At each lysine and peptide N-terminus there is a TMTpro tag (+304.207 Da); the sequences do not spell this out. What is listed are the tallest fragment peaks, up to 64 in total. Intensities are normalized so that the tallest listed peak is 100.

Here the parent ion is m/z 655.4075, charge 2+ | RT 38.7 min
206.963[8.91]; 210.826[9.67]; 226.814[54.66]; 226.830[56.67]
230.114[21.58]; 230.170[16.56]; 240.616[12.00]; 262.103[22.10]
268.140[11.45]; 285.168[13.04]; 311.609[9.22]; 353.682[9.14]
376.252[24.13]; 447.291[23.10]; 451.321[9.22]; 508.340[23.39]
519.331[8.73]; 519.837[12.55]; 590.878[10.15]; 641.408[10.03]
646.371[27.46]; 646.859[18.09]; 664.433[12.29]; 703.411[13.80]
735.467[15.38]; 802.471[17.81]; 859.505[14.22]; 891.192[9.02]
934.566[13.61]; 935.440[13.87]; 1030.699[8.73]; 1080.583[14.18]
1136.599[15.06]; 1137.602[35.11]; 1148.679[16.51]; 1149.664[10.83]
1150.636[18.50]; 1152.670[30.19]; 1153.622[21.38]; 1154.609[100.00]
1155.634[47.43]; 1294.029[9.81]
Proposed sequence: AAQAGVGK
Chance of being right: 99%
PTMs: only the fixed ones | Molecular formula: C45[13C]14H102N12[15N]4O16 | Calculated monoisotopic mass: 1308.8011 Da | Error: -0.5 ppm | Intensity explained: 20% | Bonds covered: 7 of 7
Annotation:
206.963[8.91] "unassigned"; 210.826[9.67] "unassigned"; 226.814[54.66] "unassigned"; 226.830[56.67] "unassigned"
230.114[21.58] "unassigned"; 230.170[16.56] "unassigned"; 240.616[12.00] "unassigned"; 262.103[22.10] "unassigned"
268.140[11.45] "unassigned"; 285.168[13.04] "unassigned"; 311.609[9.22] "unassigned"; 353.682[9.14] "unassigned"
376.252[24.13] "b(1)"; 447.291[23.10] "b(2)"; 451.321[9.22] "y(1)"; 508.340[23.39] "y(2)"
519.331[8.73] "unassigned"; 519.837[12.55] "unassigned"; 590.878[10.15] "unassigned"; 641.408[10.03] "unassigned"
646.371[27.46] "unassigned"; 646.859[18.09] "unassigned"; 664.433[12.29] "y(4)"; 703.411[13.80] "b(5)"
735.467[15.38] "y(5)"; 802.471[17.81] "b(6)"; 859.505[14.22] "b(7)"; 891.192[9.02] "unassigned"
934.566[13.61] "y(7)"; 935.440[13.87] "unassigned"; 1030.699[8.73] "unassigned"; 1080.583[14.18] "unassigned"
1136.599[15.06] "unassigned"; 1137.602[35.11] "unassigned"; 1148.679[16.51] "unassigned"; 1149.664[10.83] "unassigned"
1150.636[18.50] "unassigned"; 1152.670[30.19] "unassigned"; 1153.622[21.38] "unassigned"; 1154.609[100.00] "unassigned"
1155.634[47.43] "unassigned"; 1294.029[9.81] "unassigned"

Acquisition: Digestion enzyme: trypsin. Acquisition was done on Orbitrap Fusion Lumos.